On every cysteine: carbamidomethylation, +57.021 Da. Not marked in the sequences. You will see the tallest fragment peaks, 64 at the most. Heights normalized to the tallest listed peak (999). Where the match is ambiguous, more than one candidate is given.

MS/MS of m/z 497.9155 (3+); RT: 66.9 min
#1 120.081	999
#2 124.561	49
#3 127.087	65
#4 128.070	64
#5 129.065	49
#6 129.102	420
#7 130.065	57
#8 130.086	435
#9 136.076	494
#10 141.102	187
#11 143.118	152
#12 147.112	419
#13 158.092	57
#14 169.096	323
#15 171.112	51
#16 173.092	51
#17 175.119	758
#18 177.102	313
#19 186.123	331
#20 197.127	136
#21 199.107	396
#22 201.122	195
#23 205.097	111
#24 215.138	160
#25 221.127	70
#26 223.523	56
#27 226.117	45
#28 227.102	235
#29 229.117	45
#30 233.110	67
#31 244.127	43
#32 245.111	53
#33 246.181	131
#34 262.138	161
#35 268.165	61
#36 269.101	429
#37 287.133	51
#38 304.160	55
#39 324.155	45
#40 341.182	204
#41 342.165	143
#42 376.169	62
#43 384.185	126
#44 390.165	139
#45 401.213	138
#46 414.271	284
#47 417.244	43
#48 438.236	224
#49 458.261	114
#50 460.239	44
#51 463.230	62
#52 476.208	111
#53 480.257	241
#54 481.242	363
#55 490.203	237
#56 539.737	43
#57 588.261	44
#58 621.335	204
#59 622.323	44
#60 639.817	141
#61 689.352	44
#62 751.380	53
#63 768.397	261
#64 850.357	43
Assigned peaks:
y1 147.11
y2 246.18
y4 414.27
y12++ 639.82
y13++ 689.35
b8 850.36
y1-H2O 129.10
y1-NH3 130.09
a2 186.12
Proposed sequence: NVGLDIEAEVPAVK, carrying a calcium ion in place of two protons (+37.947 Da) at an undetermined site
Estimated confidence: 40%
Could also be: something unlisted - 60%
Precursor neutral mass: 1490.725 Da

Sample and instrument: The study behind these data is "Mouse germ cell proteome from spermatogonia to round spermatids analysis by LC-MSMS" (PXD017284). The sample was sourced from Mus musculus. Sample details: material: male germ cells; time: round spermatids; fraction: fraction 1. Digestion: trypsin. Acquisition: HCD on Q Exactive HF.